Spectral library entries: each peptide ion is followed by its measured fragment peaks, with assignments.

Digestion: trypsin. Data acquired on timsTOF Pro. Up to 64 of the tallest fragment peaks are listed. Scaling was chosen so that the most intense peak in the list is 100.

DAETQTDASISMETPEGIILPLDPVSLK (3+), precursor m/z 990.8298
peak 316.112 / 2 [b3]
peak 369.210 / 3
peak 397.207 / 3 [int(PEGI)]
peak 417.159 / 4 [b4]
peak 510.291 / 4 [int(PEGII)]
peak 527.206 / 2 [b5-H2O]
peak 543.347 / 7 [y5]
peak 545.219 / 5 [b5]
peak 611.338 / 3
peak 623.374 / 5 [int(PEGIIL)]
peak 628.252 / 2 [b6-H2O]
peak 646.265 / 7 [b6]
peak 658.374 / 4 [y6]
peak 724.419 / 2
peak 761.292 / 5 [b7]
peak 814.311 / 4 [b8-H2O]
peak 827.361 / 2
peak 832.327 / 15 [b8]
peak 835.346 / 2
peak 845.368 / 7
peak 853.461 / 3
peak 868.510 / 100 [y8]
peak 901.350 / 5 [b9-H2O]
peak 919.359 / 9 [b9]
peak 932.398 / 2
peak 958.454 / 7
peak 981.594 / 37 [y9]
peak 1014.434 / 18 [b10-H2O]
peak 1032.445 / 9 [b10]
peak 1043.479 / 4
peak 1071.535 / 6
peak 1094.676 / 28 [y10]
peak 1101.465 / 2 [b11-H2O]
peak 1119.475 / 5 [b11]
peak 1207.763 / 3 [y11]
peak 1232.508 / 2 [b12-H2O]
peak 1264.782 / 6 [y12]
peak 1361.548 / 2 [b13-H2O]
peak 1379.559 / 3 [b13]
peak 1462.596 / 2 [b14-H2O]
peak 1463.577 / 5 [b14-NH3]
peak 1480.609 / 13 [b14]
peak 1490.877 / 53 [y14]
peak 1493.882 / 5
peak 1591.923 / 13 [y15]
peak 1720.968 / 3 [y16]
peak 1745.714 / 2 [b17-H2O]
peak 1763.721 / 6 [b17]
peak 1848.817 / 2 [a18]
peak 1852.008 / 2 [y17]
peak 1858.793 / 5 [b18-H2O]
peak 1876.808 / 18 [b18]
peak 1878.815 / 7
peak 1939.036 / 10 [y18]
peak 1971.876 / 5 [b19-H2O]
peak 1989.887 / 20 [b19]
peak 2052.118 / 4 [y19]
peak 2084.961 / 4 [b20-H2O]
peak 2102.973 / 10 [b20]
peak 2139.147 / 5 [y20]
peak 2210.192 / 3 [y21]
peak 2426.262 / 5 [y23]
peak 2934.456 / 2
peak 2953.479 / 3
Estimated probability: 0.99